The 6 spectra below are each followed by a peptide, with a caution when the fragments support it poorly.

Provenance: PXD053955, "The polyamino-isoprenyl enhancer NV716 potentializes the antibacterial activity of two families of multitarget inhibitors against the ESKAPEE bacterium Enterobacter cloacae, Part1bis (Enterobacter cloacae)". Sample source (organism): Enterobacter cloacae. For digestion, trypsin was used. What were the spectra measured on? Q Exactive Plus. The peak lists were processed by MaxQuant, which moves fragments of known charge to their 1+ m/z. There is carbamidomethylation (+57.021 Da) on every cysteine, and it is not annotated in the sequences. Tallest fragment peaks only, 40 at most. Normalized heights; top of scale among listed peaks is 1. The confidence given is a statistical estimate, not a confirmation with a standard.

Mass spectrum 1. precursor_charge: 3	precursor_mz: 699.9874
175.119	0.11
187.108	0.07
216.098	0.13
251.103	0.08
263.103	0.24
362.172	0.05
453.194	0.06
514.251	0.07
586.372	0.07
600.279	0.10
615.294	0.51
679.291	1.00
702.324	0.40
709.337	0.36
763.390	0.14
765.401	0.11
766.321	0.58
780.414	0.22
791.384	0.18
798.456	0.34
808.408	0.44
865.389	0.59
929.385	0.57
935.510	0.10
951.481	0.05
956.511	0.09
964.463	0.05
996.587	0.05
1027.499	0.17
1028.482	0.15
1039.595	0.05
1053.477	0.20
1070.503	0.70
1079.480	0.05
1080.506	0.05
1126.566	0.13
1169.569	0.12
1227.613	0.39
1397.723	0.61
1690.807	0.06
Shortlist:
1. K(carb)THNQGVFDVYSPEM(ox)MR (confidence 0.85)
Elemental formula: C89H136N26O29S2 | Bond coverage: 8 of 16 | Residues whose order the peaks leave open: K1-G6, F8-D9, P13-E14, M15-M16
Fragment annotation:
175.119	0.11 "y1"
187.108	0.07 "?"
216.098	0.13 "?"
251.103	0.08 "int YS"
263.103	0.24 "int FD"
362.172	0.05 "int VFD"
453.194	0.06 "y3"
514.251	0.07 "?"
586.372	0.07 "?"
600.279	0.10 "?"
615.294	0.51 "y5-CH4SO"
679.291	1.00 "y5"
702.324	0.40 "y6-CH4SO"
709.337	0.36 "b6"
763.390	0.14 "?"
765.401	0.11 "?"
766.321	0.58 "y6"
780.414	0.22 "a7"
791.384	0.18 "b7-NH3"
798.456	0.34 "?"
808.408	0.44 "b7"
865.389	0.59 "y7-CH4SO"
929.385	0.57 "y7"
935.510	0.10 "?"
951.481	0.05 "?"
956.511	0.09 "?"
964.463	0.05 "?"
996.587	0.05 "?"
1027.499	0.17 "?"
1028.482	0.15 "?"
1039.595	0.05 "?"
1053.477	0.20 "b9-NH3"
1070.503	0.70 "b9"
1079.480	0.05 "y9-CH4SO"
1080.506	0.05 "?"
1126.566	0.13 "?"
1169.569	0.12 "b10"
1227.613	0.39 "?"
1397.723	0.61 "?"
1690.807	0.06 "?"

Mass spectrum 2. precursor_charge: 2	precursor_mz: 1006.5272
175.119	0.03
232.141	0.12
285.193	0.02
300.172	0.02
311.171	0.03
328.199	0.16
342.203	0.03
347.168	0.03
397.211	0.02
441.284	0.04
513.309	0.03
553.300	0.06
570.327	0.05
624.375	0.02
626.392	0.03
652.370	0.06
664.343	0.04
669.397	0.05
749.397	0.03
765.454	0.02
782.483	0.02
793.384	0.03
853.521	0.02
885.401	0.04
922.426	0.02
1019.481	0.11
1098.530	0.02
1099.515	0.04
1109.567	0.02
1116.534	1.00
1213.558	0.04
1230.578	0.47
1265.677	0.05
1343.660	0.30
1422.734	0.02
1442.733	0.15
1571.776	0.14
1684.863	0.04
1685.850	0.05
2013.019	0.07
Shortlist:
1. GVK(carb)LEVINPPEEAFVDGR (confidence 0.85)
Elemental formula: C89H142N24O29 | Bond coverage: 13 of 17 | Residues whose order the peaks leave open: G1-K3, A13-V15
Fragment annotation:
175.119	0.03 "y1"
232.141	0.12 "y2"
285.193	0.02 "int K(carb)L"
300.172	0.02 "?"
311.171	0.03 "b3-NH3"
328.199	0.16 "b3"
342.203	0.03 "int LEV"
347.168	0.03 "y3"
397.211	0.02 "?"
441.284	0.04 "b4"
513.309	0.03 "?"
553.300	0.06 "b5-NH3"
570.327	0.05 "b5"
624.375	0.02 "?"
626.392	0.03 "?"
652.370	0.06 "b6-NH3"
664.343	0.04 "y6"
669.397	0.05 "b6"
749.397	0.03 "?"
765.454	0.02 "b7-NH3"
782.483	0.02 "b7"
793.384	0.03 "y7"
853.521	0.02 "?"
885.401	0.04 "?"
922.426	0.02 "y8"
1019.481	0.11 "y9"
1098.530	0.02 "y10-H2O"
1099.515	0.04 "y10-NH3"
1109.567	0.02 "?"
1116.534	1.00 "y10"
1213.558	0.04 "y11-NH3"
1230.578	0.47 "y11"
1265.677	0.05 "?"
1343.660	0.30 "y12"
1422.734	0.02 "?"
1442.733	0.15 "y13"
1571.776	0.14 "y14"
1684.863	0.04 "y15"
1685.850	0.05 "?"
2013.019	0.07 "?"

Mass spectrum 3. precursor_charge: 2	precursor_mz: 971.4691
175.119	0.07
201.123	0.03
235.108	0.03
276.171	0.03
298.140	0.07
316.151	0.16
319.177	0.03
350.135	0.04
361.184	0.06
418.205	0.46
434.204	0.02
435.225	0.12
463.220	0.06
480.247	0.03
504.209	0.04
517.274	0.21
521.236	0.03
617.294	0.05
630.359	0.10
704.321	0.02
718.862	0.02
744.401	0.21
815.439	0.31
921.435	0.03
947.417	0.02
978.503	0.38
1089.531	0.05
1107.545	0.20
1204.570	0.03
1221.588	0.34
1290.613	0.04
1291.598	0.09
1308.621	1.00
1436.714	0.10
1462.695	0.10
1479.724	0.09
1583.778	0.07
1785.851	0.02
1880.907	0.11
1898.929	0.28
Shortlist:
1. LSDFK(carb)SNEYANLVGGER (confidence 0.90)
Elemental formula: C83H128N24O30 | Bond coverage: 14 of 16 | Residues whose order the peaks leave open: L1-S2, G15-E16
Fragment annotation:
175.119	0.07 "y1"
201.123	0.03 "b2"
235.108	0.03 "int YA"
276.171	0.03 "?"
298.140	0.07 "b3-H2O"
316.151	0.16 "b3"
319.177	0.03 "int FK(carb)"
350.135	0.04 "int SDF"
361.184	0.06 "y3"
418.205	0.46 "y4"
434.204	0.02 "int DFK(carb)"
435.225	0.12 "a4"
463.220	0.06 "b4"
480.247	0.03 "?"
504.209	0.04 "?"
517.274	0.21 "y5"
521.236	0.03 "int SDFK(carb)"
617.294	0.05 "b5-NH3"
630.359	0.10 "y6"
704.321	0.02 "b6-NH3"
718.862	0.02 "?"
744.401	0.21 "y7"
815.439	0.31 "y8"
921.435	0.03 "?"
947.417	0.02 "b8-NH3"
978.503	0.38 "y9"
1089.531	0.05 "y10-H2O"
1107.545	0.20 "y10"
1204.570	0.03 "y11-NH3"
1221.588	0.34 "y11"
1290.613	0.04 "y12-H2O"
1291.598	0.09 "y12-NH3"
1308.621	1.00 "y12"
1436.714	0.10 "?"
1462.695	0.10 "y13-NH3"
1479.724	0.09 "y13"
1583.778	0.07 "?"
1785.851	0.02 "?"
1880.907	0.11 "?"
1898.929	0.28 "?"

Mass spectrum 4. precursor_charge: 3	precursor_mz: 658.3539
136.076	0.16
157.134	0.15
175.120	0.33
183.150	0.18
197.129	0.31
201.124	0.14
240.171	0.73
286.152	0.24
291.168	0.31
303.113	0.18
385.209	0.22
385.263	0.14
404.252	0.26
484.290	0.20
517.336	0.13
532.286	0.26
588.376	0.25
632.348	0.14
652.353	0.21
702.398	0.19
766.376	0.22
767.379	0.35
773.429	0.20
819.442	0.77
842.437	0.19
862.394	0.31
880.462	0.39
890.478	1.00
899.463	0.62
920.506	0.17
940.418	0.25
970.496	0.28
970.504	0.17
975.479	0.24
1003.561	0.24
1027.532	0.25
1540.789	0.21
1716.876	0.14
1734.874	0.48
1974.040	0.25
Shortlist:
1. (carb)-NKVVTEGAGALACAALLSGK (confidence 0.45)
2. NK(carb)VVTEGAGALACAALLSGK (confidence 0.40)
The peaks do not settle the modification site.
Fragment annotation under the best match:
136.076	0.16 "?"
157.134	0.15 "?"
175.120	0.33 "?"
183.150	0.18 "?"
197.129	0.31 "?"
201.124	0.14 "int VT"
240.171	0.73 "?"
286.152	0.24 "b2"
291.168	0.31 "y3"
303.113	0.18 "int ACA"
385.209	0.22 "?"
385.263	0.14 "?"
404.252	0.26 "y4"
484.290	0.20 "b4"
517.336	0.13 "y5"
532.286	0.26 "?"
588.376	0.25 "y6"
632.348	0.14 "?"
652.353	0.21 "precursor-H2O+++"
702.398	0.19 "?"
766.376	0.22 "?"
767.379	0.35 "?"
773.429	0.20 "?"
819.442	0.77 "y8"
842.437	0.19 "b8"
862.394	0.31 "?"
880.462	0.39 "?"
890.478	1.00 "y9"
899.463	0.62 "b9"
920.506	0.17 "?"
940.418	0.25 "?"
970.496	0.28 "b10"
970.504	0.17 "?"
975.479	0.24 "?"
1003.561	0.24 "y10"
1027.532	0.25 "?"
1540.789	0.21 "?"
1716.876	0.14 "?"
1734.874	0.48 "?"
1974.040	0.25 "?"

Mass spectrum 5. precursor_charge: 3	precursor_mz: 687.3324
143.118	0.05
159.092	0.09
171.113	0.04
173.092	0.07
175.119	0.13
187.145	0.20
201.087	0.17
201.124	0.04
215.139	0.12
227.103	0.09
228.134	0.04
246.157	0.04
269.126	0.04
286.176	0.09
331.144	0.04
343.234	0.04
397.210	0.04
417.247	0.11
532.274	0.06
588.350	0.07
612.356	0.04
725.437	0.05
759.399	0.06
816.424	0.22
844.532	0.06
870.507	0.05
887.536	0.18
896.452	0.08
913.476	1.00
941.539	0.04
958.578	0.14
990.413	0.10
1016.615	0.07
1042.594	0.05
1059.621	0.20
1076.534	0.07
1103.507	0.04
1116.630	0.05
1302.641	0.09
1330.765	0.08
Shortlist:
1. TIAVEDEPEYPGNLDLER (confidence 0.99)
Elemental formula: C89H138N22O34 | Bond coverage: 10 of 17 | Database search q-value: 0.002 | Residues whose order the peaks leave open: T1-I2, V4-E7, P8-E9, N13-L14, L16-E17
Fragment annotation:
143.118	0.05 "int AV-CO"
159.092	0.09 "?"
171.113	0.04 "int AV"
173.092	0.07 "?"
175.119	0.13 "y1"
187.145	0.20 "a2"
201.087	0.17 "?"
201.124	0.04 "?"
215.139	0.12 "b2"
227.103	0.09 "int EP"
228.134	0.04 "int NL"
246.157	0.04 "?"
269.126	0.04 "int PGN"
286.176	0.09 "b3"
331.144	0.04 "?"
343.234	0.04 "?"
397.210	0.04 "?"
417.247	0.11 "y3"
532.274	0.06 "y4"
588.350	0.07 "?"
612.356	0.04 "?"
725.437	0.05 "?"
759.399	0.06 "y6"
816.424	0.22 "y7"
844.532	0.06 "?"
870.507	0.05 "?"
887.536	0.18 "?"
896.452	0.08 "y8-NH3"
913.476	1.00 "y8"
941.539	0.04 "?"
958.578	0.14 "?"
990.413	0.10 "?"
1016.615	0.07 "?"
1042.594	0.05 "?"
1059.621	0.20 "?"
1076.534	0.07 "y9"
1103.507	0.04 "?"
1116.630	0.05 "?"
1302.641	0.09 "y11"
1330.765	0.08 "?"

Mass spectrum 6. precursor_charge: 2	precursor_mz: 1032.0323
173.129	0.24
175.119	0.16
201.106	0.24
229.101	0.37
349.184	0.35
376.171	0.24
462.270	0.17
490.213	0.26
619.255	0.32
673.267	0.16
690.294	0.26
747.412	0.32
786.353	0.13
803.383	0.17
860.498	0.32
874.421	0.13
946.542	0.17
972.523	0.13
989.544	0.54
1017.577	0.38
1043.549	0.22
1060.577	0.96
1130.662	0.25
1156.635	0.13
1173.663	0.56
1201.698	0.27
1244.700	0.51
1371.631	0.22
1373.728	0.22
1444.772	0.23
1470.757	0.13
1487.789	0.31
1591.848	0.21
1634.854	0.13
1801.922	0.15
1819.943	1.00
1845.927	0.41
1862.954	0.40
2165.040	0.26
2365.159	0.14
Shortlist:
1. TVPMFNEALAELNK(carb)ISSR (confidence 0.90)
Elemental formula: C89H147N25O29S | Bond coverage: 13 of 17 | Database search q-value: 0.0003 | From protein: Small ribosomal subunit protein uS2 (rpsB, A0A176X538) | Residues whose order the peaks leave open: T1-V2, P3-M4, N6-E7, N13-K14
Fragment annotation:
173.129	0.24 "a2"
175.119	0.16 "y1"
201.106	0.24 "int PM-CO"
229.101	0.37 "int PM"
349.184	0.35 "y3"
376.171	0.24 "int PMF"
462.270	0.17 "y4"
490.213	0.26 "int PMFN"
619.255	0.32 "int PMFNE"
673.267	0.16 "?"
690.294	0.26 "int PMFNEA"
747.412	0.32 "y6"
786.353	0.13 "?"
803.383	0.17 "?"
860.498	0.32 "y7"
874.421	0.13 "?"
946.542	0.17 "?"
972.523	0.13 "y8-NH3"
989.544	0.54 "y8"
1017.577	0.38 "?"
1043.549	0.22 "y9-NH3"
1060.577	0.96 "y9"
1130.662	0.25 "?"
1156.635	0.13 "y10-NH3"
1173.663	0.56 "y10"
1201.698	0.27 "?"
1244.700	0.51 "y11"
1371.631	0.22 "?"
1373.728	0.22 "?"
1444.772	0.23 "?"
1470.757	0.13 "y13-NH3"
1487.789	0.31 "y13"
1591.848	0.21 "?"
1634.854	0.13 "y14"
1801.922	0.15 "b16"
1819.943	1.00 "?"
1845.927	0.41 "y16-NH3"
1862.954	0.40 "y16"
2165.040	0.26 "?"
2365.159	0.14 "?"